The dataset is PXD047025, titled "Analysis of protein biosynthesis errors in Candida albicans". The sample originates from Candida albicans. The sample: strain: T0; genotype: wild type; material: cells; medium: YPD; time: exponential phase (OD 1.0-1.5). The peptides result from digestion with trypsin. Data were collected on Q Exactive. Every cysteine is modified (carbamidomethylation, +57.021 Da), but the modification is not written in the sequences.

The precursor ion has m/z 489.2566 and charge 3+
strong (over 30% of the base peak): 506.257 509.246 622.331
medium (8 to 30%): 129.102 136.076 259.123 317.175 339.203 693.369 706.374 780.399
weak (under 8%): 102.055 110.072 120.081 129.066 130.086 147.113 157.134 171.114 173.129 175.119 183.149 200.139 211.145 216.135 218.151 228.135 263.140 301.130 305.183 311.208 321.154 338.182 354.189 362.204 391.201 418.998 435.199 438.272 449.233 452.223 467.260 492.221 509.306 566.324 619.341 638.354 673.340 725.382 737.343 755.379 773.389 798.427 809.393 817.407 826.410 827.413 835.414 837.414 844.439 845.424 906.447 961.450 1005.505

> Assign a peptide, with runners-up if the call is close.
SKINWGSAIGNYR (confidence 98%)

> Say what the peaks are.
* 509.246 = y4
* 622.331 = y5
* 693.369 = y6
* 136.076 = Y immonium
* 780.399 = y7
* 452.223 = y3
* 844.439 = b8
* 175.119 = y1
* 827.413 = b8-NH3
* 755.379 = b7-H2O
* 311.208 = b3-H2O
* 837.414 = y8
* 321.154 = y2-NH3
* 338.182 = y2
* 200.139 = IN-CO internal
* 492.221 = y4-NH3
* 216.135 = b2
* 228.135 = IN internal
* 773.389 = b7
* 435.199 = y3-NH3
* 301.130 = NW internal
* 171.114 = IG internal

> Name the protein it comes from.
F-actin-capping protein subunit alpha (CAP01, Q5A893), residues 259 to 271.

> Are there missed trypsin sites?
The count is 1, after K2.

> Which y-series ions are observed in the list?
y1, y2, y3, y4, y5, y6, y7 and y8.

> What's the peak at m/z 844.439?
The ion observed at m/z 844.439 is b8. It represents the first 8 residues (SKINWGSA), charge 1+.